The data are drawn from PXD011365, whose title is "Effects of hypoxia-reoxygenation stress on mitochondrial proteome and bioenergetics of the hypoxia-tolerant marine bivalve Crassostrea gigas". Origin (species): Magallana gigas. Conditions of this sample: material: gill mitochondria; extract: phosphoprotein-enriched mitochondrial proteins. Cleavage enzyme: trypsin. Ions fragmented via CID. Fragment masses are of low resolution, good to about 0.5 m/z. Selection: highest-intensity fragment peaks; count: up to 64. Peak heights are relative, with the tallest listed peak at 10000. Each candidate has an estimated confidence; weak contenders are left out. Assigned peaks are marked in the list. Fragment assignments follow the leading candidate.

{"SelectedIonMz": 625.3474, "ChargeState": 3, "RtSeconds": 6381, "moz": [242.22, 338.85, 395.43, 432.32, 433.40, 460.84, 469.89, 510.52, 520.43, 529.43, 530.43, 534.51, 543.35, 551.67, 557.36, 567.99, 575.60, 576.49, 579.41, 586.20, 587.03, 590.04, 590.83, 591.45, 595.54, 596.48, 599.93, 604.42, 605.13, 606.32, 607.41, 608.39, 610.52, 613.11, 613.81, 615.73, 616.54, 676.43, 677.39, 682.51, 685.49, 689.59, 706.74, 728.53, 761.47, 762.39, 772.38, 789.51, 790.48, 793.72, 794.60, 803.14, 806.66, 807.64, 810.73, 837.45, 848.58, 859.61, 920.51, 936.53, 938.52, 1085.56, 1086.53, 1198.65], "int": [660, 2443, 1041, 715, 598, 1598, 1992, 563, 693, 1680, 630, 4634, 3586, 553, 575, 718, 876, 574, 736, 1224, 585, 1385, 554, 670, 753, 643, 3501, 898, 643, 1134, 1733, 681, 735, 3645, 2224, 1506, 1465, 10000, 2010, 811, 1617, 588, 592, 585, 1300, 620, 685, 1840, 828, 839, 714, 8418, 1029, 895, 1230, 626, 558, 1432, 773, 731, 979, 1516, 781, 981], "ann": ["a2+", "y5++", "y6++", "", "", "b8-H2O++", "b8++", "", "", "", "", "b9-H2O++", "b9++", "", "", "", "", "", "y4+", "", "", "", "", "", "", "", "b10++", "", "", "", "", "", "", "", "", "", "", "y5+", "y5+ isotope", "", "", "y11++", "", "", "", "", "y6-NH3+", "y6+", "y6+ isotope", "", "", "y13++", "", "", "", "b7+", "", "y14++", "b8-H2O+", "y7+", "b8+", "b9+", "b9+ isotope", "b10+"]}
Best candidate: (cam)-VLARPDQTFLPQIYR (80%)
Precursor neutral mass: 1873.020 Da